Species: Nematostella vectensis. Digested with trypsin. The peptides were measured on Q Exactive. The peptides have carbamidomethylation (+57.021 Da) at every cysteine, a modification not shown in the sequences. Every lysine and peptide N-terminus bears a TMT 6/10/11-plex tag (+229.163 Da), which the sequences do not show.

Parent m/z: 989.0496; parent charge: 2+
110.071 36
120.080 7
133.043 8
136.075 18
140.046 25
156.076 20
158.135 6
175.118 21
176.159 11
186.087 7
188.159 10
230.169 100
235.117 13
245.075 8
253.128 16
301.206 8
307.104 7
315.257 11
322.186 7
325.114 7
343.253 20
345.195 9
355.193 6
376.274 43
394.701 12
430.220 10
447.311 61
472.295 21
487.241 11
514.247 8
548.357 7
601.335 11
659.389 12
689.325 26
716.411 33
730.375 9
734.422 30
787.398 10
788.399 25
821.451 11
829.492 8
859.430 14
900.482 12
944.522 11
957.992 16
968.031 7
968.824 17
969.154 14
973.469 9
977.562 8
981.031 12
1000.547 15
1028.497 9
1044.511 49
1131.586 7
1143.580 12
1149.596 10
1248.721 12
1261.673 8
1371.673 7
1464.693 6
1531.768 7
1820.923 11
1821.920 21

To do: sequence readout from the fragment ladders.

A precursor at m/z 989.0496 with charge 2+ means a neutral mass of 1976.085 Da.

Reading the y ions from the C-terminus, with water plus a proton (19.018) as the start:
y1 376.274: +357.256 = K(+229.16)
y2 447.311: +71.037 = A
y4 659.389: +212.078 = a gap consistent with D + P
y5 716.411: +57.022 = G
y6 829.492: +113.081 = L/I
Mass difference, last y ion to MH+: 1147.60 = residues not identified by this step

The b ladder begins at 1.007 (a proton) and is read from the N-terminus:
b1 343.253: +342.246 = L/I with the terminal +229.16
b2 472.295: +129.042 = E
b3 601.335: +129.040 = E
b4 730.375: +129.040 = E
b5 787.398: +57.023 = G
b6 900.482: +113.084 = L/I
b 1261.673: +361.191 = residues not identified by this step

Given the precursor mass, the b ion at 900.482 and the y ion at 829.492 break bonds that are 248.13 apart: a gap consistent with F + T

Reading, N- to C-terminus: LEEEGL(248.13 Da)LG(212.078 Da)AK (unresolved stretches are given as masses). I and L are not distinguished.

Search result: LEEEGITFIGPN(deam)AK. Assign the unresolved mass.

Gap 248.13 -> TF (248.116)
Gap 212.078 -> PN(deam) (212.080)
Total: 1976.087 Da calculated, 1976.085 Da from the precursor.

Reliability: 99%
Labelled peaks:
mz,ion
120.080,F immonium
230.169,intact tag
315.257,a1
343.253,b1
376.274,y1
447.311,y2
472.295,b2
601.335,b3
659.389,y4
716.411,y5
730.375,b4
787.398,b5
829.492,y6
900.482,b6
1261.673,b9